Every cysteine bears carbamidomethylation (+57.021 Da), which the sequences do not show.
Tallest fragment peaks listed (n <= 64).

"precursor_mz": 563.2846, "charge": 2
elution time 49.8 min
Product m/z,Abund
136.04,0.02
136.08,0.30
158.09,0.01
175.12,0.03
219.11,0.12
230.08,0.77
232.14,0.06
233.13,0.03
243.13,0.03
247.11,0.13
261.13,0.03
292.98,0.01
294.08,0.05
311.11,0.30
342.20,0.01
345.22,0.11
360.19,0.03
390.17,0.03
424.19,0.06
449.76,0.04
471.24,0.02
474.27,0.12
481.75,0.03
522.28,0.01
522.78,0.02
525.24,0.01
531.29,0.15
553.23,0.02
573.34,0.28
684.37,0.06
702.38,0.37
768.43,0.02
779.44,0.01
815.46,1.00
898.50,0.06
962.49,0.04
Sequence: YM[Oxidation]LEVEIGR (prob. 0.99)
Modified residues: oxidation on M2 | Backbone bonds with an ion: 8 of 8 | From protein: Cystatin-F (CST7, O76096) | Stretches of unproven order: none
Fragment assignments:
- 815.46: y7
- 702.38: y6
- 136.08: Imm-Y
- 311.11: b2
- 573.34: y5
- 531.29: prec-CH4SO^2+
- 247.11: b2-CH4SO
- 474.27: y4
- 345.22: y3
- 684.37: y6-H2O
- 424.19: b3
- 898.50: y8-CH4SO
- 232.14: y2
- 962.49: y8
- 449.76: y8-CH4SO^2+
- 233.13: internal M[Oxidation]L-CO
- 481.75: y8^2+
- 360.19: b3-CH4SO
- 175.12: y1
- 390.17: internal M[Oxidation]LE
- 261.13: internal M[Oxidation]L
- 243.13: internal LE
- 471.24: internal LEVE
- 553.23: b4
- 158.09: y1-NH3
- 342.20: internal LEV
- 525.24: a4

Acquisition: The origin of the sample is Homo sapiens. Proteolytic enzyme: trypsin. The experiment used HCD for fragmentation.